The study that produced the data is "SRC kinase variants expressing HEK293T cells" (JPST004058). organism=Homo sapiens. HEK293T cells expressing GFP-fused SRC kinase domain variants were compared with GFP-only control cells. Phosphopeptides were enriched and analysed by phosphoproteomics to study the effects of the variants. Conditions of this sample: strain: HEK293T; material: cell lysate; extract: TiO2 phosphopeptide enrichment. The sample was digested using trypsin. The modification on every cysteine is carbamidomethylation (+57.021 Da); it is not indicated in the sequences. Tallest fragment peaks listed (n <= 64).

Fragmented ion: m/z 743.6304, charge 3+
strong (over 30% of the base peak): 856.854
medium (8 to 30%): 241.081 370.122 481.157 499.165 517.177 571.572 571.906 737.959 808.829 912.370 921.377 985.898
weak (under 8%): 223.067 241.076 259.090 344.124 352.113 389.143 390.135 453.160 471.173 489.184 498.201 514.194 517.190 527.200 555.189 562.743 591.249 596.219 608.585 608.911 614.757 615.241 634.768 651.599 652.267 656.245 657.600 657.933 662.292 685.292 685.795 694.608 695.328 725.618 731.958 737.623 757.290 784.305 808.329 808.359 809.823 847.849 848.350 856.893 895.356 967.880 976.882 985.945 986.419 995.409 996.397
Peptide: EEEEPMDTSSVTHTEHY(ph)K (confidence 99%)
Elemental formula: C89H134N23O40PS; Mass error: +3.4 ppm; Matched intensity: 66%; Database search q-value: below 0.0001; Measured neutral mass: 2227.869 Da
Ions assigned:
y2 +Y(ph)K	390.135
y3 +H	527.200
y4 +E	656.245
y5 +T	757.290
y7 +TH	995.409
y7^2	498.201
y9^2 +SV	591.249
y10^2 +S	634.768
y11^2 +T	685.292
y13^2 +MD	808.329
y14^2 +P	856.854
y15^2 +E	921.377
y16^2 +E	985.898
y16^3	657.600
b2 +EE	259.090
b4 +EE	517.177
y14-18^2	847.849
y14-17^2	848.350
y15-18^2	912.370
y16-18^2	976.882
b2-18	241.081
b3-18	370.122
b4-18	499.165
b5-18	596.219
a4	489.184
precursor-18^3	737.623
precursor-17^3	737.959
y16^3 iso1	657.933
y11^2 iso1	685.795